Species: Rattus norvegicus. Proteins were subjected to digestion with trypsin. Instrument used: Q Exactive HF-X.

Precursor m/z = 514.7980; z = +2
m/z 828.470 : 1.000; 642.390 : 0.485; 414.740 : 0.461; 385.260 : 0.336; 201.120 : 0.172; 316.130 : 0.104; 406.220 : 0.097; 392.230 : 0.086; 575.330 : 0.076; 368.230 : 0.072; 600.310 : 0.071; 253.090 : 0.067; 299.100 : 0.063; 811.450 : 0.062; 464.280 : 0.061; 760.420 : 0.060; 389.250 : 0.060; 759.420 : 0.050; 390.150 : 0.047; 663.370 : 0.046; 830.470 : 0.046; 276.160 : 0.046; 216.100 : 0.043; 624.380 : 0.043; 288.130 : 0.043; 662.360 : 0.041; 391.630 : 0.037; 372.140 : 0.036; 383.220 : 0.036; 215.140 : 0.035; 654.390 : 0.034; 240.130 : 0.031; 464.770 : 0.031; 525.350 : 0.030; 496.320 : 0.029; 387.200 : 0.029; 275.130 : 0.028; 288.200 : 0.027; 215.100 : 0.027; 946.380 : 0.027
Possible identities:
#1 TVWEKPLR, probability 99%
Precursor mass error: -0.0 ppm; Intensity explained: 71%; Cleavages seen: 5 of 7; Peptide ends: one end was not made by the enzyme
Assignments:
m/z 828.470 : 1.000 y6; 642.390 : 0.485 y5; 414.740 : 0.461 y6++; 385.260 : 0.336 y3; 201.120 : 0.172 b2; 316.130 : 0.104 internal WE; 406.220 : 0.097 y6-NH3++; 392.230 : 0.086 none; 575.330 : 0.076 none; 368.230 : 0.072 y3-NH3; 600.310 : 0.071 none; 253.090 : 0.067 none; 299.100 : 0.063 none; 811.450 : 0.062 y6-NH3; 464.280 : 0.061 y7++; 760.420 : 0.060 none; 389.250 : 0.060 none; 759.420 : 0.050 none; 390.150 : 0.047 none; 663.370 : 0.046 none; 830.470 : 0.046 none; 276.160 : 0.046 none; 216.100 : 0.043 none; 624.380 : 0.043 y5-H2O; 288.130 : 0.043 none; 662.360 : 0.041 none; 391.630 : 0.037 none; 372.140 : 0.036 none; 383.220 : 0.036 none; 215.140 : 0.035 none; 654.390 : 0.034 none; 240.130 : 0.031 none; 464.770 : 0.031 none; 525.350 : 0.030 none; 496.320 : 0.029 y4-NH3; 387.200 : 0.029 b3; 275.130 : 0.028 none; 288.200 : 0.027 y2; 215.100 : 0.027 none; 946.380 : 0.027 none